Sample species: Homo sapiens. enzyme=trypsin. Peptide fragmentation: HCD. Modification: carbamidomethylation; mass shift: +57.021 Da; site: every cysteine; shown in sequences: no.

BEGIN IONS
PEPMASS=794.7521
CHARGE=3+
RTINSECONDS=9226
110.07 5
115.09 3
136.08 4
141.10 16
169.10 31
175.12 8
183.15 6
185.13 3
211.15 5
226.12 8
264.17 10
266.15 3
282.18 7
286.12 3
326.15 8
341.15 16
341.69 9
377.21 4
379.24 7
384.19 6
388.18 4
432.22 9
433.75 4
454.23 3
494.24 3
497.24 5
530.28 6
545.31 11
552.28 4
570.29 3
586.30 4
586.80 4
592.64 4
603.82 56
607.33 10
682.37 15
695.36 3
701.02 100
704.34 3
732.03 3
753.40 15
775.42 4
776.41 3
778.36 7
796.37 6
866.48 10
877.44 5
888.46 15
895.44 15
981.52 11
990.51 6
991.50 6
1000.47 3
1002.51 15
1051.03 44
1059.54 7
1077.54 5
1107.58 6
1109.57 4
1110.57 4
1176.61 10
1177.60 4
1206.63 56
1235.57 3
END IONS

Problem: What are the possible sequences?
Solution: APLPPMPASQSVPQDLAHIQER
Match probability: 0.99

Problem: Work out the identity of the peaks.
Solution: 701.02 (y_19+++) | 603.82 (y_10++) | 1206.63 (y_10+) | 1051.03 (y_19++) | 169.10 (b_2+) | 341.15 (int PQD) | 141.10 (a_2+) | 1002.51 (y_18++) | 682.37 (y_5+) | 753.40 (y_6+) | 888.46 (y_16++) | 545.31 (y_4+) | 981.52 (y_8+) | 264.17 (b_3-H2O+) | 1176.61 (b_12+) | 866.48 (y_7+) | 607.33 (b_6+) | 341.69 (y_5++) | 432.22 (y_3+) | 175.12 (y_1+) | 326.15 (int PPM) | 226.12 (int PQ) | 282.18 (b_3+) | 1059.54 (b_11-H2O+) | 379.24 (b_4+) | 1107.58 (y_20++) | 384.19 (int PASQ) | 990.51 (b_10+) | 183.15 (int PL-CO) | 211.15 (int PL) | 1077.54 (b_11+) | 110.07 (imm(H)) | 433.75 (y_7++) | 775.42 (b_8+) | 377.21 (y_6++) | 1110.57 (y_9+ isotope) | 1109.57 (y_9+) | 185.13 (int LA) | 570.29 (int PASQSV) | 454.23 (int PQDL) | 494.24 (int PPMPA)